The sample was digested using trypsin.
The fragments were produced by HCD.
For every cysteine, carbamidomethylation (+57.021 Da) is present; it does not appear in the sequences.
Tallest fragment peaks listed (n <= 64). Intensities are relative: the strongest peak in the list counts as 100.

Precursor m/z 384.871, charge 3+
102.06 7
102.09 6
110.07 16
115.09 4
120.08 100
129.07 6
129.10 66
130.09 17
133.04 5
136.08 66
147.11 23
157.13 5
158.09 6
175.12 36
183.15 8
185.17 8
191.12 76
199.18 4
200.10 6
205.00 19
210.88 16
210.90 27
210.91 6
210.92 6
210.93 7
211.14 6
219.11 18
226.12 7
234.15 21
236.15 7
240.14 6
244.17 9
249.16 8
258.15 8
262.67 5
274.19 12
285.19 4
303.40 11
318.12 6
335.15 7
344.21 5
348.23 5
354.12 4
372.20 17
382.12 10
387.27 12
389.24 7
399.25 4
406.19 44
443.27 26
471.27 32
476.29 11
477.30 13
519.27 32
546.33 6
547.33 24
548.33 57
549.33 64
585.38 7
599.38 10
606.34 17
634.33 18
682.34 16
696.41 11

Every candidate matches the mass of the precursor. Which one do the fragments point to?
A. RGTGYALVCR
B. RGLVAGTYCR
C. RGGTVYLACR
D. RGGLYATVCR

C: RGGTVYLACR.

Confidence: 0.99
Assignments:
| m/z | ion |
|---|---|
| 175.12 | y1 +R |
| 335.15 | y2 +C |
| 406.19 | y3 +A |
| 519.27 | y4 +L |
| 682.34 | y5 +Y |
| 372.20 | b4 |
| 471.27 | b5 +V |
| 634.33 | b6 +Y |
| 158.09 | y1-NH3 |
| 318.12 | y2-NH3 |
| 344.21 | a4 |
| 443.27 | a5 |
| 606.34 | a6 |
| 240.14 | internal GTV-H2O |
| 258.15 | internal GTV |
| 133.04 | Imm-C(cam) |
| 136.08 | Imm-Y |